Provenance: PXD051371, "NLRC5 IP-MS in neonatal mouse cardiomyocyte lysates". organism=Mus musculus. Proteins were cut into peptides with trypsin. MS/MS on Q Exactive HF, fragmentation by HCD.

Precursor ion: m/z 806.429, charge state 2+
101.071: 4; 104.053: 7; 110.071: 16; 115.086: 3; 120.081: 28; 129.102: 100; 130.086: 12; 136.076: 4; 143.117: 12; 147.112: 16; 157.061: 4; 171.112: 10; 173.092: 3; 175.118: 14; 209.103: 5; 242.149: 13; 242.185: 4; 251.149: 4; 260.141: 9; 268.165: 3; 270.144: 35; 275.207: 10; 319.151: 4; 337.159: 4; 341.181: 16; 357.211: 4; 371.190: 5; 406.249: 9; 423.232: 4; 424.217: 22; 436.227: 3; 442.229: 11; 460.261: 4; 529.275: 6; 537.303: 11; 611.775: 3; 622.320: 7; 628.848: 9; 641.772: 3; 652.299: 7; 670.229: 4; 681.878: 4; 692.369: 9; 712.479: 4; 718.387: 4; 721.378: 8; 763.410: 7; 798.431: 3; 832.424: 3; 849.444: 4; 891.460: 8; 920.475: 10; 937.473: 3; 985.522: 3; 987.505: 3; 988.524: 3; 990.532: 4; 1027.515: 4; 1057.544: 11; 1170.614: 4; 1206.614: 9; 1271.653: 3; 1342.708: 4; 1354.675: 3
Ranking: {"(fo)-QIATLHAQVTDMKK": 0.90}
Mods: formylation on the N-terminus
Calculated monoisotopic mass: 1610.8450 Da
Share of listed intensity explained: 72%
Bond coverage: 12 of 13
Peak identities:
101.071	immonium Q
104.053	immonium M
110.071	immonium H
129.102	y1-H2O
130.086	y1-NH3
147.112	y1
157.061	b1
173.092	int AT
209.103	int HA
242.149	a2
251.149	int LH
260.141	int MK
270.144	b2
275.207	y2
337.159	int HAQ
341.181	b3
406.249	y3
423.232	int ATLH
424.217	b4-H2O
436.227	int HAQV
442.229	b4
529.275	y9++
537.303	b5-H2O
622.320	y5
692.369	b6
721.378	y6
763.410	b7
832.424	y7-NH3
849.444	y7
891.460	b8
920.475	y8
990.532	b9
1057.544	y9
1170.614	y10
1206.614	b11
1342.708	y12